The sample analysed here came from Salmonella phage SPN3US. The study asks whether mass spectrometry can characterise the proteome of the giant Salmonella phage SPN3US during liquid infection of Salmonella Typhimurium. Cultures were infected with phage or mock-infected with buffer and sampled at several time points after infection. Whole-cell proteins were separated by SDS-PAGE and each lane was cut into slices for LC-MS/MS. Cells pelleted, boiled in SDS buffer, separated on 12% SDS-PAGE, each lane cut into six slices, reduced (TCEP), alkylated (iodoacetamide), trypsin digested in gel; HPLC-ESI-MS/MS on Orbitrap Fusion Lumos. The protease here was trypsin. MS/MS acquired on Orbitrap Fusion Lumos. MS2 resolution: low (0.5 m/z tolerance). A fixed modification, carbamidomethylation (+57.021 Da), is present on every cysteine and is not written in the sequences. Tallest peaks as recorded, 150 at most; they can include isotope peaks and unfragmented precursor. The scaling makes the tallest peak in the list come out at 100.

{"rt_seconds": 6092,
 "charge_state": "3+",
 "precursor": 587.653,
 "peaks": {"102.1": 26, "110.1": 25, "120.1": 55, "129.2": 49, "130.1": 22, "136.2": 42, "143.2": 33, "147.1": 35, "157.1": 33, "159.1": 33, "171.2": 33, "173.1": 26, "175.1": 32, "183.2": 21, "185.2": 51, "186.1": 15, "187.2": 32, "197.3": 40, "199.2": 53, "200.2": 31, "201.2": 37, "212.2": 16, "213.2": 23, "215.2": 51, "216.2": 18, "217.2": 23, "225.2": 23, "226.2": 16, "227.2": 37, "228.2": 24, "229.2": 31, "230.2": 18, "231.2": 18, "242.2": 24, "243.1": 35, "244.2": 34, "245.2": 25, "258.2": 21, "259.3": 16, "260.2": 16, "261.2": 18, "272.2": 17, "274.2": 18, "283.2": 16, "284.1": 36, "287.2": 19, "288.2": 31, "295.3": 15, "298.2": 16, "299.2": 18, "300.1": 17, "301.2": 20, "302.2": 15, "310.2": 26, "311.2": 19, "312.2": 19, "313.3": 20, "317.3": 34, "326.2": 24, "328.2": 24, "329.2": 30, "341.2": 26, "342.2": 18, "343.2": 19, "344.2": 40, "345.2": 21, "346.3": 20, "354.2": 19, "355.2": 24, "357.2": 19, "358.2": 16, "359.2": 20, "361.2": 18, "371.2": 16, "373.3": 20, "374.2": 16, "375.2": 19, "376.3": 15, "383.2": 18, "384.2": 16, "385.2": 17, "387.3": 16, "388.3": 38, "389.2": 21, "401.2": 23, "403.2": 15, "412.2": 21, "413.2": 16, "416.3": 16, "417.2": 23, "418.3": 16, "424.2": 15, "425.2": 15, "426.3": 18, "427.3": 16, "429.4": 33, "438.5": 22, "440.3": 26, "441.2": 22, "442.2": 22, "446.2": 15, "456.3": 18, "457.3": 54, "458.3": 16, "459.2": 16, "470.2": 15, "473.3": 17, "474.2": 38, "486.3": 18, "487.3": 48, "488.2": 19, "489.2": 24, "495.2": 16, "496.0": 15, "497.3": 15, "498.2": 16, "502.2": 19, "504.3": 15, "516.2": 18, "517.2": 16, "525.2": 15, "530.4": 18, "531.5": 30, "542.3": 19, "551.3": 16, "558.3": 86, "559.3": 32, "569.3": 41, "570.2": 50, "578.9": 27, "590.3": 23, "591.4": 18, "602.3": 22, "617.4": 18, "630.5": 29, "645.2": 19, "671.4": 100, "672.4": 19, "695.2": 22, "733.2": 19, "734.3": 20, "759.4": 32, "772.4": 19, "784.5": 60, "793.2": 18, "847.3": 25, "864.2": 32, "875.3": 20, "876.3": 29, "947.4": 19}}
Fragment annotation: y1-H2O = 129.2, immonium Y = 136.2, y1 = 147.1, a2 = 201.2, b2 = 229.2, y2 = 260.2, y3 = 317.3, b3 = 343.2, y4 = 388.3, y5 = 487.3, y5+i = 488.2, b9^2 = 489.2, y6 = 558.3, y6+i = 559.3, b11^2 = 602.3, y7 = 671.4, y7+i = 672.4, y8 = 784.5, b7 = 793.2, b8 = 864.2
Leading candidate: LDNGDYDAIILAVAGLK [99%]
PTMs: none
Molecular formula: C79H129N19O26
Share of listed intensity explained: 20%
Observed mass: 1759.937 Da
Stretches of unproven order: L1-D2, G4-D7